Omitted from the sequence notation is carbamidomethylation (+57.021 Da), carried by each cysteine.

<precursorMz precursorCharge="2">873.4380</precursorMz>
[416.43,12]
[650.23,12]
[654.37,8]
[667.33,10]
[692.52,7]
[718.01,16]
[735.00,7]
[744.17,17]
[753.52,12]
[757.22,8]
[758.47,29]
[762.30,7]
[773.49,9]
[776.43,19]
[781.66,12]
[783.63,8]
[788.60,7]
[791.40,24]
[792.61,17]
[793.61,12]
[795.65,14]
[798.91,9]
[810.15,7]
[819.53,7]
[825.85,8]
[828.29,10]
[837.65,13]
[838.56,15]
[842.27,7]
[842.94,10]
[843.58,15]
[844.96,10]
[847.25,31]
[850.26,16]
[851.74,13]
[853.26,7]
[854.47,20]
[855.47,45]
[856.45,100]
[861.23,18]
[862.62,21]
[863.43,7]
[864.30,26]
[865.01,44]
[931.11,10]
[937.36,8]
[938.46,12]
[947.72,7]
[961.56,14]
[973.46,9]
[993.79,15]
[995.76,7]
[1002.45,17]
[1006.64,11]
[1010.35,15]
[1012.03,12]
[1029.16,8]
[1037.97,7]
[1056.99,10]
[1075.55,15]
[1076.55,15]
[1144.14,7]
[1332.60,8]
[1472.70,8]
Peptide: QWVQENVAPFMPATK, probability 90%
Modifications: none | Bonds covered: 6 of 14 | Taxon: Ceratopteris richardii | Order not shown by the fragments: Q1-V3, Q4-E5, P9-M11, P12-K15
Fragment matches:
416.43 y4
791.40 y7
862.62 y8
961.56 y9
1075.55 y10
1332.60 y12
773.49 y7-H2O
654.37 b5-NH3
937.36 b8-H2O
938.46 b8-NH3
757.22 a6
856.45 a7
864.30 prec-H2O++
863.43 y8 13C

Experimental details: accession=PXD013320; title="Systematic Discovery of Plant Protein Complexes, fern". Sample origin: Ceratopteris richardii. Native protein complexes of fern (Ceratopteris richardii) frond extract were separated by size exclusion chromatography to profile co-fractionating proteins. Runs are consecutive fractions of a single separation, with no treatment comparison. Conditions of this sample: run type: fraction series; material: frond extract; extract: native extract, size exclusion chromatography. The enzyme used for digestion was trypsin. The experiment used Orbitrap Fusion as its mass spectrometer. Fragment masses are of low resolution, good to about 0.5 m/z.